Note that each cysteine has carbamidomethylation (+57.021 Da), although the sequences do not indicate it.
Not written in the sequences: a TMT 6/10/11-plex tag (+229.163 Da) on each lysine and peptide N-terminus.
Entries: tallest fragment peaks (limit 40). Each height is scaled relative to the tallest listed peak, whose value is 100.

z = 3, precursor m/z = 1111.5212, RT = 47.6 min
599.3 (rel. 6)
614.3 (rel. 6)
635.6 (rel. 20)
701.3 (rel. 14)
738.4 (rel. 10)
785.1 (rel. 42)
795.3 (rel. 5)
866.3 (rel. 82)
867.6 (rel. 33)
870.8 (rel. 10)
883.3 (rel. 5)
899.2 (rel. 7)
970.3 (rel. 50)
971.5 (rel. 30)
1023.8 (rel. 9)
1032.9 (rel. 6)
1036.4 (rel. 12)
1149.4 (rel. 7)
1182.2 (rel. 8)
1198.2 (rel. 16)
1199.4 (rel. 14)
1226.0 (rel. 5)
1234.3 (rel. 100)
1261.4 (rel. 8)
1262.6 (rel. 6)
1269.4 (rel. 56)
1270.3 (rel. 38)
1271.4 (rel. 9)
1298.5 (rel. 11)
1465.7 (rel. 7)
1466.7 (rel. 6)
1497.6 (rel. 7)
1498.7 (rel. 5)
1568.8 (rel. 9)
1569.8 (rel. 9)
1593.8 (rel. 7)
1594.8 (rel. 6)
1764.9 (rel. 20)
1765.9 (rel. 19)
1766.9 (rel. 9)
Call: GP[Oxidation]P[Oxidation]GPAGAP[Oxidation]GPQGFQGNP[Oxidation]GEP[Oxidation]GEP[Oxidation]GVSGPMGPR (confidence 0.20); alternatively GPP[Oxidation]GP[Oxidation]AGAP[Oxidation]GPQGFQGNP[Oxidation]GEP[Oxidation]GEP[Oxidation]GVSGPMGPR (confidence 0.20); alternatively anything else (confidence 0.60)
Localization is not certain.
Precursor neutral mass: 3331.542 Da
Fragment matches (top candidate): 614.3 = y6, 701.3 = y7, 970.3 = y10, 635.6 = y13^2+, 1568.8 = y16, 785.1 = y16^2+, 870.8 = y18^2+, 1149.4 = y23^2+, 1234.3 = y25^2+, 1298.5 = y27^2+, 738.4 = b6, 795.3 = b7, 866.3 = b8, 1261.4 = b12, 1465.7 = b14, 1593.8 = b15, 1764.9 = b17, 883.3 = b17^2+, 1032.9 = b20^2+, 1182.2 = b23^2+, 1036.4 = b10 or y21^2+, 1269.4 = y13 or y26^2+, 1262.6 = b12 13C, 1466.7 = b14 13C, 1569.8 = y16 13C, 1594.8 = b15 13C, 1765.9 = b17 13C

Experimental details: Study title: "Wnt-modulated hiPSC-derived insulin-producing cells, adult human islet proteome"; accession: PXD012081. The biological material was derived from Homo sapiens. Experimental condition: run type: fraction series; material: hiPSC-derived pancreatic endocrine cells and adult pancreatic islets (mixed in TMT pool); extract: basic pH reversed-phase peptide fraction. Digestion protease: trypsin. Instrument = Orbitrap Fusion; fragmentation = CID. Fragments were measured at unit resolution, so match them within 0.5 m/z.